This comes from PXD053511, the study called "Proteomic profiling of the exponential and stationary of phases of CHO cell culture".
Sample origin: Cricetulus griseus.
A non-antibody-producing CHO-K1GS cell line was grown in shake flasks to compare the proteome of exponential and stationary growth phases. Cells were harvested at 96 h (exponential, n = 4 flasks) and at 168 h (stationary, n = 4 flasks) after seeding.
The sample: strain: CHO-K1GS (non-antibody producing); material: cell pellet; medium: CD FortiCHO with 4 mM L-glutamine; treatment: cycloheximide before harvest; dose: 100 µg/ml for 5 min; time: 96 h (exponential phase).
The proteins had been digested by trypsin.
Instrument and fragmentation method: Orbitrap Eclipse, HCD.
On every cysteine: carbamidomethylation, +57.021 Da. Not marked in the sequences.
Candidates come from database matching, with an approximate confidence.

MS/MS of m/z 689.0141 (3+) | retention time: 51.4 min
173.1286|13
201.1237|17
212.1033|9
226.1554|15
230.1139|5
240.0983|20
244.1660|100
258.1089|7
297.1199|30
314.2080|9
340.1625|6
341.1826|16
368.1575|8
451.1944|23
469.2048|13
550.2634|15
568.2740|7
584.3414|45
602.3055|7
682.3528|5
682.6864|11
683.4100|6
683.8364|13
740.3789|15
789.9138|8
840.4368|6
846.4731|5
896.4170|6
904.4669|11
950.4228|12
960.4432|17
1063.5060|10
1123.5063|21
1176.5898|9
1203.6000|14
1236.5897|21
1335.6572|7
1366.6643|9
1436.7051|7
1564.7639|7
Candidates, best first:
#1 EQGATVLYGGDQYVPKDPK, 99%
Modifications: none | Elemental formula: C92H141N23O31 | Error: +2.0 ppm | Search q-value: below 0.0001 | Neutral mass: 2064.020 Da | Stretches of unproven order: E1-Q2, G3-A4, G9-Q12, P15-D17, P18-K19
Assignments: 244.17 y2; 584.34 y5; 297.12 b3-H2O; 240.10 b2-H2O; 201.12 int(TV); 341.18 y3-H2O; 740.38 y13^2; 226.16 y2-H2O; 1203.60 y11; 683.84 y12^2; 173.13 int(TV-CO); 469.20 b5-H2O; 904.47 y17^2; 1366.66 y12; 314.21 int(TVL); 789.91 y14^2; 368.16 b4-H2O; 258.11 b2; 602.31 y11^2; 568.27 b6-H2O; 683.41 y6; 840.44 y15^2; 230.11 a2; 846.47 y7